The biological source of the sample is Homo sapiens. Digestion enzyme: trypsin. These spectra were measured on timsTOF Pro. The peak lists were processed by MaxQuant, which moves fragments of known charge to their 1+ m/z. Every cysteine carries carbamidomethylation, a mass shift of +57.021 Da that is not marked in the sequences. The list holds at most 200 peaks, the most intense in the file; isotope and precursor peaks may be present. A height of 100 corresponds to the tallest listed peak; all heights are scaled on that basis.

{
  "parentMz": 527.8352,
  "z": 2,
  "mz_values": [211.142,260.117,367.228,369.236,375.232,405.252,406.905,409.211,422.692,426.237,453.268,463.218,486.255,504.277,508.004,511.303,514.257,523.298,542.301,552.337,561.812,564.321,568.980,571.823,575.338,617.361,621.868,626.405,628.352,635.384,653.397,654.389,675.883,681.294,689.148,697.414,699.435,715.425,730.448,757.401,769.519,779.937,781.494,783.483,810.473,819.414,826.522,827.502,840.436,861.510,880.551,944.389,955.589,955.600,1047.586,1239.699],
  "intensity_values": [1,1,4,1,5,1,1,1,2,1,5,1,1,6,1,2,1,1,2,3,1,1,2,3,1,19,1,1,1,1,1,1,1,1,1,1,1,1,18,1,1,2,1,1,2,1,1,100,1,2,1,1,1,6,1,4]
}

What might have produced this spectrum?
{"VKPLLQ[Deamidated]VTR": "99%"}

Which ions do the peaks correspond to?
211.142 → b2-NH3
375.232 → y3
405.252 → y7-H2O 2+
453.268 → int(PLLQ[Deamidated])
504.277 → y4
552.337 → int(PLLQ[Deamidated]V)
617.361 → y5
730.448 → y6
810.473 → y7-NH3
827.502 → y7
880.551 → b8
955.589 → y8

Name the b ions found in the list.
b8.

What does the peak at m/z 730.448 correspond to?
The signal at m/z 730.448 corresponds to y6, namely the last 6 residues (LLQVTR), charge 1+.